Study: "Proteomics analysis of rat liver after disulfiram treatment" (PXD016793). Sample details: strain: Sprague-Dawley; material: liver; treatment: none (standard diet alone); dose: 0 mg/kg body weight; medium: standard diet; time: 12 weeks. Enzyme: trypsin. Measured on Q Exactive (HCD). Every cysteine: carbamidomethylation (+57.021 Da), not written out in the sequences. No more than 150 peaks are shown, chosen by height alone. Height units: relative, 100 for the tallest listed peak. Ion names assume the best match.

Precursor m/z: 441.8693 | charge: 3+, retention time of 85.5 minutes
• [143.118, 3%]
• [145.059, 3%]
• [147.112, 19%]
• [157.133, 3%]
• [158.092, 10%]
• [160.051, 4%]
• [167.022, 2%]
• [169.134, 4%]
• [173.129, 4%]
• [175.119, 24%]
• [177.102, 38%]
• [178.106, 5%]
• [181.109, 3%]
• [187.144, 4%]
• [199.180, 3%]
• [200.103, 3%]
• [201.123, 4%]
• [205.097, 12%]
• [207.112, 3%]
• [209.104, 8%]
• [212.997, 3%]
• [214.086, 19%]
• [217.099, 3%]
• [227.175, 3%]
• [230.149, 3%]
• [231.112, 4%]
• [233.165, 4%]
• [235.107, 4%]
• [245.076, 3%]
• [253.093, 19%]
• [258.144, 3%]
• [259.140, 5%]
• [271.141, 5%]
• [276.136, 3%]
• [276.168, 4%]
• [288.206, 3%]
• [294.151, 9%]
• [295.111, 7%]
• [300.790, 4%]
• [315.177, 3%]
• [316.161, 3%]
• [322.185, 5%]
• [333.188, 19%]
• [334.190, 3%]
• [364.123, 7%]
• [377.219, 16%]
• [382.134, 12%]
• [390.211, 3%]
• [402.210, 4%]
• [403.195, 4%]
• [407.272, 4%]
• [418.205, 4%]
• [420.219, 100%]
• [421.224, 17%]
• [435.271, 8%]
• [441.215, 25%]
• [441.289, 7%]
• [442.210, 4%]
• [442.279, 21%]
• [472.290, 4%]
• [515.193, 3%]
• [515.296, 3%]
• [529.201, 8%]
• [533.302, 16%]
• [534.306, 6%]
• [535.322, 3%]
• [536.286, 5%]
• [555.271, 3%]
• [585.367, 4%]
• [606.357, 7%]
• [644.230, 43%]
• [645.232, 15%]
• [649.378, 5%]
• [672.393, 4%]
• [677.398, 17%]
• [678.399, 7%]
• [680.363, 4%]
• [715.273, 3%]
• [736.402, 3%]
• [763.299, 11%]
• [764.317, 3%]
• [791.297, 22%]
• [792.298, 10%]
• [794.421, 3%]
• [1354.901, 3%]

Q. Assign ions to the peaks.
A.
175.119	y1
276.168	y2
333.188	y3
420.219	y4
533.302	y5
680.363	y6
253.093	b2
382.134	b3
529.201	b4
644.230	b5
791.297	b6
158.092	y1-NH3
259.140	y2-NH3
315.177	y3-H2O
316.161	y3-NH3
402.210	y4-H2O
403.195	y4-NH3
515.296	y5-H2O
364.123	b3-H2O
763.299	a6
145.059	internal SG
173.129	internal IS-CO
201.123	internal IS
245.076	internal DE
258.144	internal ISG
334.190	y3 M+1
421.224	y4 M+1
534.306	y5 M+1
645.232	b5 M+1
792.298	b6 M+1

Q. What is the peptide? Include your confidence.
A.
1) HDEFDFISGTR - 0.99

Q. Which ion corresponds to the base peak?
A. The ion y4 gives the peak at m/z 420.219; it corresponds to the last 4 residues (SGTR), charge 1+.